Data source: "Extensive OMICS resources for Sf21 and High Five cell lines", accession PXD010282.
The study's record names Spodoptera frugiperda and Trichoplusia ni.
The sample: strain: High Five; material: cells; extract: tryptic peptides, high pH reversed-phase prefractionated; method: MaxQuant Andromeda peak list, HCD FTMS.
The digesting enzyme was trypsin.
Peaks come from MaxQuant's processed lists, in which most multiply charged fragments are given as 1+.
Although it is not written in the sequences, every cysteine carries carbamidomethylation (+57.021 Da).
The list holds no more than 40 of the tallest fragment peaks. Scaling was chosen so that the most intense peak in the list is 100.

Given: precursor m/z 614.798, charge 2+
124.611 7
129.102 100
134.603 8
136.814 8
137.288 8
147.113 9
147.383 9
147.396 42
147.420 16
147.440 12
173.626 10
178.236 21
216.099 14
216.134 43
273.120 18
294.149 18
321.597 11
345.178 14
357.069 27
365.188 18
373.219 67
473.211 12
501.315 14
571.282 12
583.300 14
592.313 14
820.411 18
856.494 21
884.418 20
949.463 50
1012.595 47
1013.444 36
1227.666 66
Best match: SKEEYNIAM(ox)K (0.99)
Modified residues: oxidation on M9
Formula: C52H85N13O19S
Cleavages seen: 7 of 9
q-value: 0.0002
Organism: Trichoplusia ni
Peak identities: y1-H2O 129.10, y1 147.11, b2 216.13, y2 294.15, b3 345.18, y3 365.19, y9^2 571.28, y5 592.31, y7 884.42, y8-CH4SO 949.46